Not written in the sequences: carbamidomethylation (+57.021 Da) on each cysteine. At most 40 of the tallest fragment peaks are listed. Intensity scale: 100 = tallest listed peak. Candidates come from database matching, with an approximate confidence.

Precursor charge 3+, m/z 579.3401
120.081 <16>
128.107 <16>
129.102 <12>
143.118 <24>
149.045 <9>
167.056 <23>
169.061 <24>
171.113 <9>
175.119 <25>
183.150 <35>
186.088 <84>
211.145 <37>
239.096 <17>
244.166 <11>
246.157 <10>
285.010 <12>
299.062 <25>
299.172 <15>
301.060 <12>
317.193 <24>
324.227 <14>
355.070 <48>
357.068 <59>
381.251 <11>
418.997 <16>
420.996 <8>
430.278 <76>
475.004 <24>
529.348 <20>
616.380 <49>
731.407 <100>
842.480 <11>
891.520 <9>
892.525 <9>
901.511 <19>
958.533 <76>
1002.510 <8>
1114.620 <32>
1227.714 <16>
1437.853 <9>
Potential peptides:
#1 GQLPIIGVGGIDSVIAAR (99%)
Elemental formula: C77H134N22O23
Calculated monoisotopic mass: 1734.9992 Da
Error: -0.4 ppm
Protein: Dihydroorotate dehydrogenase (quinone) (pyrD, A0ABD0BK42)
Protein positions: 288-305
Precursor neutral mass: 1734.998 Da
Order not shown by the fragments: G1-Q2, P4-I5, G7-V8
Explained peaks:
y7 731.407
b2 186.088
y10 958.533
y4 430.278
y6 616.380
LP internal 211.145
LP-CO internal 183.150
y12 1114.620
y1 175.119
y3 317.193
IG-CO internal 143.118
b2-NH3 169.061
y5 529.348
y9 901.511
y13 1227.714
b3 299.172
LPI internal 324.227
PIIG internal 381.251
y2 246.157
b10 892.525
IG internal 171.113
y15 1437.853

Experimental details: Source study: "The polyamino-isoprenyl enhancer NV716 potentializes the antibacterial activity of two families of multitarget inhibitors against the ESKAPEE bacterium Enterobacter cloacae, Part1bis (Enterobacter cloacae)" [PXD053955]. Sample from Enterobacter cloacae. Recorded for this sample: strain: ATCC 23355; material: cell lysate; extract: streptavidin enrichment of click-labelled proteins. Cleavage enzyme: trypsin. The mass spectrometer used for acquisition was Q Exactive Plus. Peaks come from MaxQuant's processed lists, in which most multiply charged fragments are given as 1+.